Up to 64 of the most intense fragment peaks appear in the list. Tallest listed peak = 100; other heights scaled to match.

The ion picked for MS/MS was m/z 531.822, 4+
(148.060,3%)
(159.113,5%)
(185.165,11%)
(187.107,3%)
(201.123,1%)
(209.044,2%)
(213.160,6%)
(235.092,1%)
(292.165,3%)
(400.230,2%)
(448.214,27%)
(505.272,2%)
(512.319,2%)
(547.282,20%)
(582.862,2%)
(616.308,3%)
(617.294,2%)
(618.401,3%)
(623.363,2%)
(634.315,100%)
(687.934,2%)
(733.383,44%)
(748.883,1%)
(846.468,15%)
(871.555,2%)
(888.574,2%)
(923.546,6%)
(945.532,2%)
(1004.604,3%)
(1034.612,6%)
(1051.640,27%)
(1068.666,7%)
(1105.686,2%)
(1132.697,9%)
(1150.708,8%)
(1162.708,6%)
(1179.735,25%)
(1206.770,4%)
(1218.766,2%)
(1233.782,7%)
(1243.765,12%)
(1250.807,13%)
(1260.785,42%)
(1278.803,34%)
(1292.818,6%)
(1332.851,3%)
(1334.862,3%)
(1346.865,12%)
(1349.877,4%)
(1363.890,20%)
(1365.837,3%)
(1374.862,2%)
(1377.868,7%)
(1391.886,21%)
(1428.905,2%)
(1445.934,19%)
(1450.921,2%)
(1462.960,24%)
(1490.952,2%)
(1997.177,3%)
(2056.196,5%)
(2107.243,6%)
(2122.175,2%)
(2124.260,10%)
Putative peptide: KKKRFTVYKVLVSVGRSE
Match probability: 0.99
Theoretical neutral mass: 2123.2579 Da
Share of listed intensity explained: 77%
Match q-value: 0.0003
From protein: Serine/threonine-protein kinase Sgk3 (SGK3, Q96BR1)
Protein positions: 27-44
Neutral mass: 2123.259 Da
Residues the ladder does not order: K3-V7, G15-R16
Peak identities: y1 = 148.060, internal VS-CO = 159.113, internal VL-CO = 185.165, internal VS = 187.107, internal TV = 201.123, internal VL = 213.160, y2 = 235.092, internal YK = 292.165, internal SVGR = 400.230, y4 = 448.214, y5 = 547.282, y6-H2O = 616.308, y6-NH3 = 617.294, y16^3 = 623.363, y6 = 634.315, b11-NH3^2 = 687.934, y7 = 733.383, y8 = 846.468, b7-NH3 = 871.555, b7 = 888.574, y9 = 945.532, b8-NH3 = 1034.612, b8 = 1051.640, b9-NH3 = 1162.708, b9 = 1179.735, a10 = 1250.807, b10-H2O = 1260.785, b10 = 1278.803, a11 = 1363.890, b11-NH3 = 1374.862, b11 = 1391.886, a12 = 1462.960, b12 = 1490.952, p = 2124.260

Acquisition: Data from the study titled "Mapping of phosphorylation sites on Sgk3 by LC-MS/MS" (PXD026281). Sample from Homo sapiens. The study maps phosphorylation sites on recombinant human Sgk3 kinase purified from two expression hosts, insect Sf9 cells and human HEK 293T cells, to check stimulation loop, turn motif and hydrophobic motif phosphorylation. Each purified protein was digested with GluC and analysed by LC-MS/MS. Experimental condition: strain: HEK 293T cells (expression host); material: purified recombinant Sgk3 protein; extract: GluC digest. The peptides result from digestion with Glu-C. Tandem mass spectra were obtained on Q Exactive. Fragment m/z values are singly charged equivalents where a charge could be assigned, and as recorded otherwise.